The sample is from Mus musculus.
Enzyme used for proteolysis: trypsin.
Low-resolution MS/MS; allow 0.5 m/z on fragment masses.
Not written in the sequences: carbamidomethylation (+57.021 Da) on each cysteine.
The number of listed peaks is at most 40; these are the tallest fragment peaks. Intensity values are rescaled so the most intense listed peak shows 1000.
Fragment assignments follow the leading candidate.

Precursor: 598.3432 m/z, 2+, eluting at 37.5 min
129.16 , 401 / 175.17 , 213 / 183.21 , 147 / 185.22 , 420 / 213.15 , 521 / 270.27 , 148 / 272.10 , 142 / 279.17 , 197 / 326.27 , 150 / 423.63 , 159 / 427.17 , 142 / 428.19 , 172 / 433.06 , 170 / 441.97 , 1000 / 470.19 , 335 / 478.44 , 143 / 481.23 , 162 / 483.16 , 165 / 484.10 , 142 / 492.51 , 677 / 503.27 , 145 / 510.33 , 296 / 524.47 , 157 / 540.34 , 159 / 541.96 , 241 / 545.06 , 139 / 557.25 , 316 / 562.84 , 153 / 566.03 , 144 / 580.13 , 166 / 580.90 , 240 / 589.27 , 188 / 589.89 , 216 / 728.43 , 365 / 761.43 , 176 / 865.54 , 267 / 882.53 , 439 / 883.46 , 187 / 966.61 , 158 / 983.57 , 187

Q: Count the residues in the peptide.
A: The peptide is 10 residues long.

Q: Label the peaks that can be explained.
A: y1 at 175.17 | y2 at 272.10 | y3 at 428.19 | y4 at 557.25 | y7 at 882.53 | y7++ at 441.97 | y8 at 983.57 | y8++ at 492.51 | y9++ at 541.96 | b2 at 213.15 | b5 at 524.47 | y4-NH3 at 540.34 | a2 at 185.22 | precursor-H2O++ at 589.27 | y7 13C at 883.46

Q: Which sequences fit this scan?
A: IVTPLDERPR, confident

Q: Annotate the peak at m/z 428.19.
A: It is y3 at m/z 428.19: the last 3 residues (RPR), charge 1+.

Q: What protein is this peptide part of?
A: SH3 domain-containing protein 19 (Sh3d19, Q91X43), residues 470 to 479.

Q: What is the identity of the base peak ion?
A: Ion y7++ is the peak at m/z 441.97: the last 7 residues (PLDERPR), charge 2+.

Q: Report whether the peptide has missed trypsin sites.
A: No missed cleavages.